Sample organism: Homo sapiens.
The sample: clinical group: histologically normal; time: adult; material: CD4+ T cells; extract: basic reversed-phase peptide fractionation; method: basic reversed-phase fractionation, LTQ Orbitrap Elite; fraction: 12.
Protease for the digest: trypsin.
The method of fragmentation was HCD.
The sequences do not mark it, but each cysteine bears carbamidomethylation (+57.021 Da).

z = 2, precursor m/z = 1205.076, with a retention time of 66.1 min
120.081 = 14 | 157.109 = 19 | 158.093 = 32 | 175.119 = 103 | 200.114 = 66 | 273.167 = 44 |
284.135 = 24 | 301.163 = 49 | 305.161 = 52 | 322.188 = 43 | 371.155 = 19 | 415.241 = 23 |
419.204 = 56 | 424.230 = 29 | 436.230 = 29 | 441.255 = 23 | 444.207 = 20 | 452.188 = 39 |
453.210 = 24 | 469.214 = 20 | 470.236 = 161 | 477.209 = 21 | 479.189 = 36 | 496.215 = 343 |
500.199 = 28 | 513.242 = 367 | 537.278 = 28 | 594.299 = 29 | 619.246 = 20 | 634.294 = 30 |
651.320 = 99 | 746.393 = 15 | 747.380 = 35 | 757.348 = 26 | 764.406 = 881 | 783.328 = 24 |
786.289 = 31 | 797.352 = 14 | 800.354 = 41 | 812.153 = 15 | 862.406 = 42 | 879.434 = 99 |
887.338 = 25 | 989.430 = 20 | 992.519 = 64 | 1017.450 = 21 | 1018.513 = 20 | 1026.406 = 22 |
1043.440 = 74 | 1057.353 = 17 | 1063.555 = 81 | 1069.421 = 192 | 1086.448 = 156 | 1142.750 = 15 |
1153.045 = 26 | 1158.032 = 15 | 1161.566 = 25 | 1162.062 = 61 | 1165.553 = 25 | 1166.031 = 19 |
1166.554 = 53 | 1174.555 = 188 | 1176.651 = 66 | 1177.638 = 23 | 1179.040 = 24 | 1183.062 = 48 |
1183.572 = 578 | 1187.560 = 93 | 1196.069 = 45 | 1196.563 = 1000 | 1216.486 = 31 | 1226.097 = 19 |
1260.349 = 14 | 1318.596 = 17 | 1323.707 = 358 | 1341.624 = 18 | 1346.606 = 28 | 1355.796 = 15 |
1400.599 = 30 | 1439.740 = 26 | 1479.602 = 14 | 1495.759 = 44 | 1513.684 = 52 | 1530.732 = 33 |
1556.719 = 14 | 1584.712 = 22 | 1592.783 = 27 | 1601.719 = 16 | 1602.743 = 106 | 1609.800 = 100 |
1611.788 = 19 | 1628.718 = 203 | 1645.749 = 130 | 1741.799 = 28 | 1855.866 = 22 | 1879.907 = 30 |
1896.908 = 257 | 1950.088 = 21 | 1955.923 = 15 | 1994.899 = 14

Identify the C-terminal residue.
Arginine (R)

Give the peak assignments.
175.12 y1, 322.19 y2, 436.23 y3, 537.28 y4, 594.30 y5, 651.32 y6, 764.41 y7, 879.43 y8, 992.52 y9, 1063.56 y10, 1323.71 y12, 1495.76 y14, 1609.80 y15, 1896.91 y18, 200.11 b1, 301.16 b2, 513.24 b4, 800.35 b7, 1086.45 b10, 1346.61 b12, 1530.73 b14, 1645.75 b15, 157.11 y1-H2O, 158.09 y1-NH3, 305.16 y2-NH3, 419.20 y3-NH3, 634.29 y6-NH3, 746.39 y7-H2O, 747.38 y7-NH3, 862.41 y8-NH3, 1592.78 y15-NH3, 1994.90 y19-NH3, 284.14 b2-NH3, 496.22 b4-NH3, 783.33 b7-NH3, 1069.42 b10-NH3, 1216.49 b11-NH3, 1400.60 b13-NH3, 1513.68 b14-NH3, 757.35 b14-NH3^2, 1628.72 b15-NH3, 1741.80 b16-NH3, 1955.92 b19-H2O, 273.17 a2, 1318.60 a12, 1196.07 parent-H2O^2, 1196.56 parent-NH3^2, 371.16 internal TPDG, 500.20 internal PDGTE, 120.08 imm F

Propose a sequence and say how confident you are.
[Carbamyl]-RTPDGTENGDFLALDLGGTNFR, 99%

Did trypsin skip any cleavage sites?
The peptide has 1, after R1.

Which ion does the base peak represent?
m/z 1196.563 is labelled parent-NH3^2, which refers to the whole peptide after loss of ammonia.

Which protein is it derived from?
Hexokinase-1 (HK1, P19367), residues 518 to 539.

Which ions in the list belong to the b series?
b1, b2, b4, b7, b10, b12, b14 and b15.